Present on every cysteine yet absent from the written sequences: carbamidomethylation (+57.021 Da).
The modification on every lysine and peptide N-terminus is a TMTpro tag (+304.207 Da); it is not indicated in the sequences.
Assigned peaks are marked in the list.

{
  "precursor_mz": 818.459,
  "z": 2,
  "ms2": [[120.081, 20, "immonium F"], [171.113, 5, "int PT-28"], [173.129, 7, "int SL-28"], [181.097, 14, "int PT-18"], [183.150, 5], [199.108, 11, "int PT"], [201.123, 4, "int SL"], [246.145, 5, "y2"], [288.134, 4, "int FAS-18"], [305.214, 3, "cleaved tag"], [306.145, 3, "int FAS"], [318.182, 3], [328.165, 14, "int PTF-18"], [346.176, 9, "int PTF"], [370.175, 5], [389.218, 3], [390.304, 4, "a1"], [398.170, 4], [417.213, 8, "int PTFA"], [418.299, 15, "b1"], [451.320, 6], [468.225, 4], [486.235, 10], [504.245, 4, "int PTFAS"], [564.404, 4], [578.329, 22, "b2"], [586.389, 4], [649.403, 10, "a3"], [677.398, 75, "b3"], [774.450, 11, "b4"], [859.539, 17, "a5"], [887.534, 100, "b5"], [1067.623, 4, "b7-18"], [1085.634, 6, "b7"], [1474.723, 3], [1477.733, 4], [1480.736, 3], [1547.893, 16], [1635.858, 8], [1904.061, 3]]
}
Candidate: ICVPIPTFASLN
Assignment confidence: firm, 99%
Formula: C69[13C]7H123N15[15N]2O20S | Share of listed intensity explained: 81% | Bonds covered: 7 of 11 | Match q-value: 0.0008 | Protein: Vimentin (VIM, A0A9F2NGZ5) | Order taken from the database: P6-T7, F8-S10, L11-N12

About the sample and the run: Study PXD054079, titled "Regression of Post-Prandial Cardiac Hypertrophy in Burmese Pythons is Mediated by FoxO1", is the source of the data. The sample originates from Python bivittatus. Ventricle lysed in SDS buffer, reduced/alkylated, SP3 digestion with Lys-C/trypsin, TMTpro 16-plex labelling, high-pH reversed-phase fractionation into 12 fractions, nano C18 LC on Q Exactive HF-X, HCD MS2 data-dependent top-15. Conditions of this sample: material: heart ventricle tissue; mixed: pooled feeding timepoints (TMT multiplex). Protein digestion was performed with trypsin. Data were collected on Q Exactive HF-X. Fragment peaks have been charge-reduced to 1+ wherever their charge could be determined.